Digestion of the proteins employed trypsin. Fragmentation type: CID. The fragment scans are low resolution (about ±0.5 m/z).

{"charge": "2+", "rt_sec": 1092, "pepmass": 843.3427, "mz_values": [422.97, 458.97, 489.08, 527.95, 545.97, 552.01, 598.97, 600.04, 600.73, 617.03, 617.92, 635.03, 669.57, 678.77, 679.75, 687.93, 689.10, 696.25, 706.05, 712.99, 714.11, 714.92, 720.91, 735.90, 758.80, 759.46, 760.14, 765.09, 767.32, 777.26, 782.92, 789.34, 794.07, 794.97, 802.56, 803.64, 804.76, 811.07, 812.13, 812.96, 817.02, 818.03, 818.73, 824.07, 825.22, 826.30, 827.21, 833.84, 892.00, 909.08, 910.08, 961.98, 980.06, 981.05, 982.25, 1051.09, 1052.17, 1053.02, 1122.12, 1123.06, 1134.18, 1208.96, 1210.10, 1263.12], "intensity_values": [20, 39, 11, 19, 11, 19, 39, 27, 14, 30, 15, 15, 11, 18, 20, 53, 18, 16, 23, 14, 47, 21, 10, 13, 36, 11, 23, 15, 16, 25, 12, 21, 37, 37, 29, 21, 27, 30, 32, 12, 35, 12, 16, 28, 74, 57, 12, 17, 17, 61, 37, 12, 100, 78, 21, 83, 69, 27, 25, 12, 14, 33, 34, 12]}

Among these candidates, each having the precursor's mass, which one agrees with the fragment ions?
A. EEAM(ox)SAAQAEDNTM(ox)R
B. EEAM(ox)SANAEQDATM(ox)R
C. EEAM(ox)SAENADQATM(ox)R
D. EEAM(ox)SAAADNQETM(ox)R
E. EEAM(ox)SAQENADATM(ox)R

It is D, EEAM(ox)SAAADNQETM(ox)R.

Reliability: 99%
Annotation:
* 980.06 = y(8)
* 1051.09 = y(9)
* 981.05 = y(8) M+1
* 1052.17 = y(9) M+1
* 909.08 = y(7)
* 714.11 = y(13)++
* 458.97 = b(4)-H2O
* 794.07 = y(6)
* 910.08 = y(7) M+1
* 617.03 = b(6)-H2O
* 1122.12 = y(10)
* 706.05 = b(7)
* 422.97 = y(3)
* 552.01 = y(4)
* 678.77 = y(12)++
* 892.00 = b(9)
* 617.92 = b(6)-H2O M+1
* 635.03 = b(6)
* 1134.18 = b(11)
* 1123.06 = y(10) M+1
* 1263.12 = b(12)
* 545.97 = b(5)-H2O